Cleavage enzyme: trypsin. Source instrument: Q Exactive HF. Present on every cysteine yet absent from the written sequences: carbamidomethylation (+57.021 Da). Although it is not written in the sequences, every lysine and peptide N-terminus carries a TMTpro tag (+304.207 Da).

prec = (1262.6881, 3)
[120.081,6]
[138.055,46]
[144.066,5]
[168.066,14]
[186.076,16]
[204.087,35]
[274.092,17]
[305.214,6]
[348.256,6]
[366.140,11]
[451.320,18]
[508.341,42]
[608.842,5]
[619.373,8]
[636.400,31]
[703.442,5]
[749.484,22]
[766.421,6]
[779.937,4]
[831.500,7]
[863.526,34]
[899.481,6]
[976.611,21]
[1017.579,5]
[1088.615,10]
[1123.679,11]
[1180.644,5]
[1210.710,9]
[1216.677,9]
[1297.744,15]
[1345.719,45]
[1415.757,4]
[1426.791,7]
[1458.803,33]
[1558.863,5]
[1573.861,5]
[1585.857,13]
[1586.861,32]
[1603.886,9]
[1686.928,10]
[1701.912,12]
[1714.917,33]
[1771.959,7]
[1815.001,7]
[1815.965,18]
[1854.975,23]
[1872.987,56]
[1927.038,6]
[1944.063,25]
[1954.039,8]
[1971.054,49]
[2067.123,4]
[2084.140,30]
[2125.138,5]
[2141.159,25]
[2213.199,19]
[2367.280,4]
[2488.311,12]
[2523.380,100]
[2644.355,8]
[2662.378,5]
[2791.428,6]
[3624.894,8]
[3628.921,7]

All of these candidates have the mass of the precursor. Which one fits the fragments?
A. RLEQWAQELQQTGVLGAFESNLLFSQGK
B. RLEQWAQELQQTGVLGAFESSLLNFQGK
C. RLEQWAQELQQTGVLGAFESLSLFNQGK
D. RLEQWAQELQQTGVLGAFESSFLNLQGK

D, which is RLEQWAQELQQTGVLGAFESSFLNLQGK. A count of matched b and y ions gives 24 for A, 25 for B, 24 for C and 27 for D.

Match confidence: high
Peaks accounted for: 451.320 [y1], 508.341 [y2], 636.400 [y3], 749.484 [y4], 863.526 [y5], 976.611 [y6], 1123.679 [y7], 1210.710 [y8], 1297.744 [y9], 1426.791 [y10], 1573.861 [y11], 1701.912 [y13], 1815.001 [y14], 703.442 [b3], 831.500 [b4], 1017.579 [b5], 1088.615 [b6], 1216.677 [b7], 608.842 [b7²⁺], 1345.719 [b8], 1458.803 [b9], 1586.861 [b10], 1714.917 [b11], 1815.965 [b12], 1872.987 [b13], 2213.199 [b17], 1180.644 [b18²⁺], 619.373 [y3-NH3], 899.481 [b12-H2O²⁺], 1854.975 [b13-H2O], 1954.039 [b14-H2O], 2067.123 [b15-H2O], 2125.138 [b16-NH3], 1558.863 [a10], 1686.928 [a11], 120.081 [Imm-F], 305.214 [intact tag]